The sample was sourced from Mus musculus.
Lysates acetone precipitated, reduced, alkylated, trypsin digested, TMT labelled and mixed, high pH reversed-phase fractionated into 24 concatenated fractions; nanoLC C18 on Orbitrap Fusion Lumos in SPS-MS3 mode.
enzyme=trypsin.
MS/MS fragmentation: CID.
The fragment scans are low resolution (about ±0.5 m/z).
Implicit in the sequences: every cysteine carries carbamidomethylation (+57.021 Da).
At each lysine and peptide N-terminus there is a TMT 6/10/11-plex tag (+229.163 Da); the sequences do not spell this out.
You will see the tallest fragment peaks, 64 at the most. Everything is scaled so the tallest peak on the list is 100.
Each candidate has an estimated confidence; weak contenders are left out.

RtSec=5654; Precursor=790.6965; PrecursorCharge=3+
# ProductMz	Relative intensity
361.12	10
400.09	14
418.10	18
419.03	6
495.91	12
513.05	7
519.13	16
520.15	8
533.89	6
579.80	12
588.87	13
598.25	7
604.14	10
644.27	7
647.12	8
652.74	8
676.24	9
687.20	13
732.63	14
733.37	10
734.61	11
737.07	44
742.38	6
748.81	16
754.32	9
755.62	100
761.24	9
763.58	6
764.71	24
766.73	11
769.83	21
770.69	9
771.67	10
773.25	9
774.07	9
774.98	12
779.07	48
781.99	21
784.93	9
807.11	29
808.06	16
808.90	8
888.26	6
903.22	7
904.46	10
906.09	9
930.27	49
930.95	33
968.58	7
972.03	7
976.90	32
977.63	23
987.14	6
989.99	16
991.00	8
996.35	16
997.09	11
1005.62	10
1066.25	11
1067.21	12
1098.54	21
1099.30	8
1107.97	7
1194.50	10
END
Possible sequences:
  CTLGQNSWQCVCQTGWR 99%
Mods: only the fixed ones
Precursor error: +0.4 ppm
Share of listed intensity explained: 33%
Bonds covered: 11 of 16
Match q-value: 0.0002
Neutral mass: 2369.068 Da
Stretches of unproven order: C1-L3, G4-N6, S7-W8
What each peak is: 361.12 (y(2)), 400.09 (y(3)-18), 418.10 (y(3)), 419.03 (y(3) isotope), 519.13 (y(4)), 533.89 (y(8)(2+)), 579.80 (b(8)-18(2+)), 588.87 (b(8)(2+) or y(9)-18(2+)), 598.25 (y(9)(2+)), 604.14 (b(3)), 647.12 (y(5)), 652.74 (b(9)(2+)), 732.63 (b(10)(2+)), 734.61 (y(11)(2+)), 784.93 (p-18(3+)), 807.11 (y(6)), 808.06 (y(6) isotope), 888.26 (y(7)-18), 903.22 (b(6)), 976.90 (b(14)(2+)), 996.35 (b(15)-18(2+)), 1005.62 (b(15)(2+)), 1066.25 (y(8)), 1098.54 (b(16)(2+)), 1194.50 (y(9))